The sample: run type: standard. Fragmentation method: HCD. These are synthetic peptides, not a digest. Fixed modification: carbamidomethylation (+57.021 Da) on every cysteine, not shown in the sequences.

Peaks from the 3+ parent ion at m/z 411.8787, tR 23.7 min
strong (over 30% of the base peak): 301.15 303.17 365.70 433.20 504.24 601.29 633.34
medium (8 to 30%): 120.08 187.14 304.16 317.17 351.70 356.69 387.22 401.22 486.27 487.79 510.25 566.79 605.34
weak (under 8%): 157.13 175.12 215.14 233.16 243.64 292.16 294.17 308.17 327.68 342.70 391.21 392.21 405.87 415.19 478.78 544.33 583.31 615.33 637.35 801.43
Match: TLRDFPAEER
Probability correct: 0.99
Theoretical neutral mass: 1232.6149 Da
Mass error: -0.5 ppm
Explained intensity: 81%
Backbone bonds with an ion: 8 of 9
Measured neutral mass: 1232.614 Da
Interpreted peaks: b5 633.34; y5++ 301.15; y4 504.24; y3 433.20; y5 601.29; b6++ 365.70; y8++ 510.25; y2 304.16; b4 486.27; b5++ 317.17; immonium F 120.08; y9++ 566.79; a5 605.34; b7++ 401.22; a2 187.14; b6-H2O++ 356.69; b5-H2O 615.33; y1 175.12; b4++ 243.64; y3-H2O 415.19; b7-H2O++ 392.21; b7 801.43; b5-H2O++ 308.17; parent-H2O+++ 405.87; b2 215.14